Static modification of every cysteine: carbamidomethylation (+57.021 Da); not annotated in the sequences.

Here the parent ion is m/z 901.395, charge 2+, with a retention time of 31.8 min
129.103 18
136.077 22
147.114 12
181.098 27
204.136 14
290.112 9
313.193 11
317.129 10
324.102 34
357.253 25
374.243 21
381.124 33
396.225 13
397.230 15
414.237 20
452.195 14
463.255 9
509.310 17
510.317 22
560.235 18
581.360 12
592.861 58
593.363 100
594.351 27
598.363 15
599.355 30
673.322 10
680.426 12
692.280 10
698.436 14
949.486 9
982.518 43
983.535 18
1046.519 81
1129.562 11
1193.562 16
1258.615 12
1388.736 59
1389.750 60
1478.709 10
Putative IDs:
#1 YCGVEM(ox)PPM(ox)LESTQK (very likely, 90%)
Calculated monoisotopic mass: 1800.7732 Da
Explained intensity: 30%
Bonds covered: 7 of 14
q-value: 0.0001
Protein match: Cubilin (cubn, A0A8M9PME6)
Position in protein: 897-911
Organism: Danio rerio
Neutral mass: 1800.775 Da
Order not shown by the fragments: Y1-C2, V4-E5, P8-E11, S12-Q14
Peaks accounted for:
129.103 18 y1-H2O
136.077 22 Imm-Y
147.114 12 y1
181.098 27 none
204.136 14 none
290.112 9 none
313.193 11 none
317.129 10 int. CGV
324.102 34 b2
357.253 25 none
374.243 21 none
381.124 33 b3
396.225 13 none
397.230 15 none
414.237 20 none
452.195 14 none
463.255 9 y4
509.310 17 none
510.317 22 none
560.235 18 none
581.360 12 none
592.861 58 none
593.363 100 none
594.351 27 none
598.363 15 none
599.355 30 none
673.322 10 none
680.426 12 none
692.280 10 b6-CH4SO
698.436 14 none
949.486 9 y8
982.518 43 none
983.535 18 none
1046.519 81 y9
1129.562 11 y10-CH4SO
1193.562 16 y10
1258.615 12 y11-CH4SO
1388.736 59 none
1389.750 60 none
1478.709 10 y13

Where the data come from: Biological source: Danio rerio. Conditions of this sample: material: gastrointestinal tract. Enzymatic digestion was performed using trypsin. Instrument: Q Exactive HF, HCD.